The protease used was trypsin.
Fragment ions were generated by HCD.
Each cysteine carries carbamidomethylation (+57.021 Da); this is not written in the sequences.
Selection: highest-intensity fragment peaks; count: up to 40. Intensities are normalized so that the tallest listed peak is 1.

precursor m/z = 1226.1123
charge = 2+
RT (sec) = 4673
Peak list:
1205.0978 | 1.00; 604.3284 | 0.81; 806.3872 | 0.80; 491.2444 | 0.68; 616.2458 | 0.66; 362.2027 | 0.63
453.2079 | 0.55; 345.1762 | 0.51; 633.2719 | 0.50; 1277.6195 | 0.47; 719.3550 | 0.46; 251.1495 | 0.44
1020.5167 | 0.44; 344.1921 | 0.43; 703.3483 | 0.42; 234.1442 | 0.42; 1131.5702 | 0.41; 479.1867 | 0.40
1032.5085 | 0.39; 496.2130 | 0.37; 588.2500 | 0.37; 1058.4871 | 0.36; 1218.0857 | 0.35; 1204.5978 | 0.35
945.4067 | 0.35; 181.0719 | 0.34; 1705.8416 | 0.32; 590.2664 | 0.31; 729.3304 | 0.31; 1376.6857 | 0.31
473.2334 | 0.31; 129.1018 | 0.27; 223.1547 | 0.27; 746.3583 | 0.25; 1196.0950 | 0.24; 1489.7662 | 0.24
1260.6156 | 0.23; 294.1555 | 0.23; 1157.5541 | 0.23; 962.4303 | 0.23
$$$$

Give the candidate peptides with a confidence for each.
(+43.01)-HLSDHLSELVEQTLSDLEQSK - 0.99

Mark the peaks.
y(2) +SK 234.1442, y(3) +Q 362.2027, y(4) +E 491.2444, y(5) +L 604.3284, y(6) +D 719.3550, y(7) +S 806.3872, y(9) +TL 1020.5167, y(11) +EQ 1277.6195, y(12) +V 1376.6857, y(13) +L 1489.7662, y(15) +SE 1705.8416, b(1) +(+43.01)-H 181.0719, b(2) +L 294.1555, b(4) +SD 496.2130, b(5) +H 633.2719, b(6) +L 746.3583, b(8) +SE 962.4303, y(1)-H2O 129.1018, y(3)-H2O 344.1921, y(3)-NH3 345.1762, y(4)-H2O 473.2334, int(HL-CO) 223.1547, int(HL) 251.1495, int(LSDH) 453.2079

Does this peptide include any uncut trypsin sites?
Zero.